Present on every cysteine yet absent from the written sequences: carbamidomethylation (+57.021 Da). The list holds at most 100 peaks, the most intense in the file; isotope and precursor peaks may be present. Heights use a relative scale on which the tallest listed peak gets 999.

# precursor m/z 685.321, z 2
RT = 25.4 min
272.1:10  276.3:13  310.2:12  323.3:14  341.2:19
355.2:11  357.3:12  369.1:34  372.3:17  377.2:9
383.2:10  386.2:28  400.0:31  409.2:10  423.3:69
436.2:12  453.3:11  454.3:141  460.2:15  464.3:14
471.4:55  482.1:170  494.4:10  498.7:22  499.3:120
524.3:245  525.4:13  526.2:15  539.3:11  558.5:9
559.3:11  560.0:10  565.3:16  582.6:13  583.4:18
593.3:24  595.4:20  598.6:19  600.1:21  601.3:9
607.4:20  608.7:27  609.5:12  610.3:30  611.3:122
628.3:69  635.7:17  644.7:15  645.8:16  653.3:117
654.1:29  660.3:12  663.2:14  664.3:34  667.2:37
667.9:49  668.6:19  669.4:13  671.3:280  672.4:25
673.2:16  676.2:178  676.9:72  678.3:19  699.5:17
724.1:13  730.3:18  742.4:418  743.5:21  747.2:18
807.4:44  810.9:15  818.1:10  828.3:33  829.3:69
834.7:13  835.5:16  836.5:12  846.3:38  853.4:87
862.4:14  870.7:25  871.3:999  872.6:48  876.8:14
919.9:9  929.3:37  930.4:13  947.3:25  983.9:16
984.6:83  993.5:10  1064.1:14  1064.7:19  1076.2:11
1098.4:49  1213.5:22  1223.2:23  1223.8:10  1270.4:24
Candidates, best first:
1. VGDNIEAFTM[+15.9949]EK [very high, 99%]
Mods: oxidation on M10
Molecular formula: C58H92N14O22S
Monoisotopic mass: 1368.6231 Da
Intensity explained: 71%
Bonds covered: 9 of 11
Protein: Translation initiation factor IF-2 (infB, A0ABY6HJ70)
Location: 721-732
Taxon: Acetobacterium wieringae
Peak annotations:
b4-NH3	369.1
b4	386.2
y3	423.3
a5	471.4
b5-NH3	482.1
b5	499.3
y4	524.3
y4 isotope	525.4
b6-H2O	610.3
b6-NH3	611.3
b6	628.3
y5-H2O	653.3
y5-H2O isotope	654.1
y5	671.3
y5 isotope	672.4
p-H2O²⁺	676.2
y6	742.4
y6 isotope	743.5
b8-H2O	828.3
b8-NH3	829.3
b8	846.3
y7-H2O	853.4
y7	871.3
b9-H2O	929.3
y8	984.6
y9	1098.4
y10	1213.5
y11	1270.4

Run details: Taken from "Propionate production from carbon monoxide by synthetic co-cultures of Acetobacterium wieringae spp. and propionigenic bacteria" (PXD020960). The study's record names Acetobacterium wieringae and Anaerotignum neopropionicum DSM 3847. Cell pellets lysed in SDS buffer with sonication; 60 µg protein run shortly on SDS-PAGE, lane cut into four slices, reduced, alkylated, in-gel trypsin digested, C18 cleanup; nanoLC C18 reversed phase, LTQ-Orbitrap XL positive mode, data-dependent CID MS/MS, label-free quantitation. Cleaved with trypsin. Which fragmentation method? CID. Low-resolution MS/MS; allow 0.5 m/z on fragment masses.